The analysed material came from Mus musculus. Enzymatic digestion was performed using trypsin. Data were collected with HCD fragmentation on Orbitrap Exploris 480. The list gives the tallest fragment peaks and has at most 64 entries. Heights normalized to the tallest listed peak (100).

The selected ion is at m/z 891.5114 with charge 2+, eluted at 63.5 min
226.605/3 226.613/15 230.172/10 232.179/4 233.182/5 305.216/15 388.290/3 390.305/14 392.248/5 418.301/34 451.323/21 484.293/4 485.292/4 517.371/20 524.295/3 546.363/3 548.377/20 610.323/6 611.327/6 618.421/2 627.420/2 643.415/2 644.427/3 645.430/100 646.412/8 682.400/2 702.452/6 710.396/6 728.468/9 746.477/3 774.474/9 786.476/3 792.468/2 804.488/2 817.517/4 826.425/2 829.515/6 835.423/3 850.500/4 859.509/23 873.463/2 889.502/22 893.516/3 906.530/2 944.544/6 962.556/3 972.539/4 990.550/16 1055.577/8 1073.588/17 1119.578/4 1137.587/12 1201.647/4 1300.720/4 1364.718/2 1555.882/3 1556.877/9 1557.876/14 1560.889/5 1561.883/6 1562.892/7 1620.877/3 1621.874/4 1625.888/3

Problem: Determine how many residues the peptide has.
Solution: Number of residues: 10.

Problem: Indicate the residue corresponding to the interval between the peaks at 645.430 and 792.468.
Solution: Difference 147.038, in line with methionine (M) with oxidation (residue mass 147.035).

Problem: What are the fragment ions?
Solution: {"y1+": 451.323, "y2+": 548.377, "y3+": 645.430, "y4+": 792.468, "y5+": 893.516, "y9+": 1364.718, "b1+": 418.301, "b2+": 517.371, "b3+": 646.412, "b4+": 774.474, "b5+": 889.502, "b6+": 990.550, "b7+": 1137.587, "y3-H2O+": 627.420, "y4-CH4SO+": 728.468, "y5-CH4SO+": 829.515, "y6-CH4SO+": 944.544, "y8-CH4SO+": 1201.647, "y9-CH4SO+": 1300.720, "b6-H2O+": 972.539, "b7-CH4SO+": 1073.588, "b7-H2O+": 1119.578, "a1+": 390.305, "a3+": 618.421, "a4+": 746.477, "a6+": 962.556, "prec-CH4SO++": 859.509, "cleaved tag": 305.216}

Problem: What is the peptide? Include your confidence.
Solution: [TMTpro]-IVEQDTM[Oxidation]PPK[TMTpro]
Confidence: 0.99

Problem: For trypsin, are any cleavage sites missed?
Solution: There are none.